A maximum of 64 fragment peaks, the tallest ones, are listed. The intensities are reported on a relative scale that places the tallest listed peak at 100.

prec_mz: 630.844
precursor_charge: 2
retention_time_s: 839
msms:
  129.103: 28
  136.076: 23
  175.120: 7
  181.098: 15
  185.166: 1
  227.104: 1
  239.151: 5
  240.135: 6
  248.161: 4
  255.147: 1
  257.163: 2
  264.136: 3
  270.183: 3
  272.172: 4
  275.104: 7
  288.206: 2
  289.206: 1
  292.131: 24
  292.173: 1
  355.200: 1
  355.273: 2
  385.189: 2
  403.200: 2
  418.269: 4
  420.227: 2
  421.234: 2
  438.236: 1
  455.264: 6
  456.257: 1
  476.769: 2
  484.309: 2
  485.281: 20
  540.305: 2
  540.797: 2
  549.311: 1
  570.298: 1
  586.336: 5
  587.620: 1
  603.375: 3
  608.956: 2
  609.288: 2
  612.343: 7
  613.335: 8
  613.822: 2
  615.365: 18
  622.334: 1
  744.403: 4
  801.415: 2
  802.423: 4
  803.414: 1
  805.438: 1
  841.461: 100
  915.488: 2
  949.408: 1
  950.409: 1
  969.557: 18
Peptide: YQKPEPFVPR
Estimated confidence: 99%
Lower-ranked matches: none found
Modifications: none; Elemental formula: C60H89N15O15; From protein: Hydantoin utilization protein A (DEACI_1481, A0A8S0W2N5); Position in protein: 102-111; Protein's organism: Acididesulfobacillus acetoxydans; Residues whose order the peaks leave open: P6-V8
Annotated peaks: {"136.076": "immonium Y", "175.120": "y1", "227.104": "internal PE", "255.147": "y2-17", "257.163": "internal QK", "264.136": "a2", "272.172": "y2", "275.104": "b2-17", "292.131": "b2", "355.200": "internal KPE", "403.200": "b3-17", "420.227": "b3", "421.234": "y7(2+)", "476.769": "y8-17(2+)", "485.281": "y8(2+)", "540.305": "y9-18(2+)", "540.797": "y9-17(2+)", "549.311": "y9(2+)", "570.298": "internal PEPFV", "615.365": "y5", "622.334": "precursor-17(2+)", "744.403": "y6", "841.461": "y7", "969.557": "y8"}

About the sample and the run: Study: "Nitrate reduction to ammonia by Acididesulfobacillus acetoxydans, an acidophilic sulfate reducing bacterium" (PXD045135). The sample was taken from Acididesulfobacillus acetoxydans. Conditions of this sample: strain: DSM 29876; material: cells; medium: anoxic basal medium with glycerol and yeast extract; time: mid-exponential phase; treatment: nitrate as electron acceptor (20 mM nitrate). Protease used: trypsin. Run on Orbitrap Exploris 480, fragmented with HCD.